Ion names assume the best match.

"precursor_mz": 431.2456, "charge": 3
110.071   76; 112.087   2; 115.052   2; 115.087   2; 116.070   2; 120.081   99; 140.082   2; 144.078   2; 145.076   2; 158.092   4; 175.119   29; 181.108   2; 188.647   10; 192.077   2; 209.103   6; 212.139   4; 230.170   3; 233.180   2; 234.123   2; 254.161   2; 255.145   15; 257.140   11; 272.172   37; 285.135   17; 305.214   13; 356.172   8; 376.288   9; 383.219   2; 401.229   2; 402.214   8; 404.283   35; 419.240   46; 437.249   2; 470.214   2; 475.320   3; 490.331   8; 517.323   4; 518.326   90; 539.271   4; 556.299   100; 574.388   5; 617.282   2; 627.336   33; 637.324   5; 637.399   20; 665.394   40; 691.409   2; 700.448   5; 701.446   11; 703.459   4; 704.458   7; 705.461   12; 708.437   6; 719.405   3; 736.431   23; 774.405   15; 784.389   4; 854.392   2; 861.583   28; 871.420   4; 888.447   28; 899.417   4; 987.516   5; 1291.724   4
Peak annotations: 110.07 [imm. H]; 112.09 [imm. R-NH3]; 120.08 [imm. F]; 158.09 [y1-NH3+]; 175.12 [y1+]; 181.11 [int AH-CO]; 209.10 [int AH]; 254.16 [y2-H2O+]; 255.15 [y2-NH3+]; 257.14 [int HF-CO]; 272.17 [y2+]; 285.14 [int HF]; 305.21 [tag ion]; 356.17 [int FAH]; 376.29 [a1+]; 401.23 [y3-H2O+]; 402.21 [y3-NH3+]; 404.28 [b1+]; 419.24 [y3+]; 437.25 [b5++]; 470.21 [int NFAH]; 490.33 [a2+]; 518.33 [b2+]; 539.27 [y4-NH3+]; 556.30 [y4+]; 627.34 [y5+]; 637.40 [a3+]; 665.39 [b3+]; 708.44 [a4+]; 719.41 [b4-NH3+]; 736.43 [b4+]; 774.41 [y6+]; 871.42 [y7-NH3+]; 888.45 [y7+]; 1291.72 [precursor+]
Peptide candidates:
1. (+304.21)-VNFAHFPR (0.99)
Mods: a TMTpro tag on the N-terminus
Formula: C55[13C]7H91N15[15N]2O13
Mass error: -0.6 ppm
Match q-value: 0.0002
Source protein: Leucine-rich repeat transmembrane neuronal protein 1 (Lrrtm1, D4A6D8)
Organism: Rattus norvegicus
Measured neutral mass: 1290.715 Da

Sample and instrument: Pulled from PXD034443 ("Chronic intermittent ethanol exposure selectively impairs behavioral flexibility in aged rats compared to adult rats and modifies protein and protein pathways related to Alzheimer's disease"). Source species: Rattus norvegicus. Experimental condition: material: hippocampus; time: aged (70 weeks old at start); tmt mix: ethanol gavage and water gavage rats; fraction: 14. The sample was digested using trypsin. Analysis was carried out on Q Exactive HF.